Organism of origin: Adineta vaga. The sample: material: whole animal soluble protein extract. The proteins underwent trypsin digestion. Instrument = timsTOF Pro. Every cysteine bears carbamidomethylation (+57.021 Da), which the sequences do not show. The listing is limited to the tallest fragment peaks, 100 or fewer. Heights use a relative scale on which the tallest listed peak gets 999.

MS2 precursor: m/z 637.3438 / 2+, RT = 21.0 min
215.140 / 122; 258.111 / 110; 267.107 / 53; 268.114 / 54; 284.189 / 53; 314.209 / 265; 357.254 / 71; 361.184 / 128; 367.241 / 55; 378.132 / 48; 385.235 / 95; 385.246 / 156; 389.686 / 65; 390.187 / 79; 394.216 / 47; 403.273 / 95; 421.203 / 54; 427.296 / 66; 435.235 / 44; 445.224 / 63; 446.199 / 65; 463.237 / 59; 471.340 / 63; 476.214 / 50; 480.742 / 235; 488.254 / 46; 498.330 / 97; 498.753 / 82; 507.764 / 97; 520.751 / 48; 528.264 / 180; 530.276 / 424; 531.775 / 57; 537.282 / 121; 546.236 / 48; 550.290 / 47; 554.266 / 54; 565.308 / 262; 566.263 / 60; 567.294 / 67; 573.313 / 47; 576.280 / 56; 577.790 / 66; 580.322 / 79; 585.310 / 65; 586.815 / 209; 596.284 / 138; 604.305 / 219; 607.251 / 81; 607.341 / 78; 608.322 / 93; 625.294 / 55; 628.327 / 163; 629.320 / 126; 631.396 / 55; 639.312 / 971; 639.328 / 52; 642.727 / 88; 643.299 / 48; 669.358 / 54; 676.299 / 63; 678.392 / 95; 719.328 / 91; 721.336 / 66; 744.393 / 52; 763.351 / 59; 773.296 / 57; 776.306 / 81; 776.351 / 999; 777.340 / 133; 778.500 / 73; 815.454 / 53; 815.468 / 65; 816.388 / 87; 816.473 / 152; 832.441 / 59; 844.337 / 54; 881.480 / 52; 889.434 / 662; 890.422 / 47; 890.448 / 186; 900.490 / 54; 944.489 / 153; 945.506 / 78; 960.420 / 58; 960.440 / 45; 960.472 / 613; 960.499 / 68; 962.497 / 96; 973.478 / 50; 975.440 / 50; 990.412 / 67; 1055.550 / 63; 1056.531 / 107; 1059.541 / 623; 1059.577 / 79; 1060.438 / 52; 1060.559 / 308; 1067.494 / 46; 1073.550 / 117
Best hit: TIVAIGDKDGER 0.99
Molecular formula: C53H92N16O20
Backbone bonds with an ion: 10 of 11
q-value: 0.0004
Residues the ladder does not order: G10-E11
Peak assignments: 776.351 = y_7, 889.434 = y_8, 1059.541 = y_10, 960.472 = y_9, 530.276 = y_10 2+, 314.209 = b_3, 480.742 = y_9 2+, 604.305 = y_5, 586.815 = y_11 2+, 385.246 = b_4, 361.184 = y_3, 215.140 = b_2, 498.330 = b_5, 719.328 = y_6, 445.224 = y_8 2+, 367.241 = b_4-H2O, 476.214 = y_4, 550.290 = b_11 2+